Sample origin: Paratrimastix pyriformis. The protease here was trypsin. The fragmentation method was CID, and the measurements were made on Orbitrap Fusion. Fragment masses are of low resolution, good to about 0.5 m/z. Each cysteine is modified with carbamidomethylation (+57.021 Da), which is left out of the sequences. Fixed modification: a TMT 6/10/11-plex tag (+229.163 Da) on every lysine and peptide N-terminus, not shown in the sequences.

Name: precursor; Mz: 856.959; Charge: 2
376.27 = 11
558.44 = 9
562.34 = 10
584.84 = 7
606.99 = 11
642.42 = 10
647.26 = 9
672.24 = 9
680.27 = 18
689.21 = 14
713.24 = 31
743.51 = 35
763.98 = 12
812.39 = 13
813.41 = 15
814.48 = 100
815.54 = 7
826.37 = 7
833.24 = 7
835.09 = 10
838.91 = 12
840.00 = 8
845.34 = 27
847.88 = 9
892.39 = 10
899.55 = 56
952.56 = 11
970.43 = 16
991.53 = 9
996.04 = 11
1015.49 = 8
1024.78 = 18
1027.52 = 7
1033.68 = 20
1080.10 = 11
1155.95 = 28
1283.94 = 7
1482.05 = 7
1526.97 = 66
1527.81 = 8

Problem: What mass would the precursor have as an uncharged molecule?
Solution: The value is 1711.903 Da, the product of (m/z − 1.00728) and 2.

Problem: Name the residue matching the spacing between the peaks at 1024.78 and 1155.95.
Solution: Peak-to-peak difference 131.17; matches methionine (M), residue mass 131.04.

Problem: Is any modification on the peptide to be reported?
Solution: No.

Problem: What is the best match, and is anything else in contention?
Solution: ELSLAAPLMGADQPA
How sure: 0.99

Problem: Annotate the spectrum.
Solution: y6 = 558.44, b4 or y7-NH3 = 672.24, y7 = 689.21, b5 = 743.51, b6 = 814.48, b6 13C = 815.54, precursor-H2O^2 = 847.88, y9 = 899.55, y10-H2O = 952.56, y10 = 970.43, b8 = 1024.78, b9 = 1155.95, b11 = 1283.94, b13 = 1526.97, b13 13C = 1527.81

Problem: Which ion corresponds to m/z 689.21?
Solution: The identity of the m/z 689.21 peak is y7: the last 7 residues (MGADQPA), charge 1+.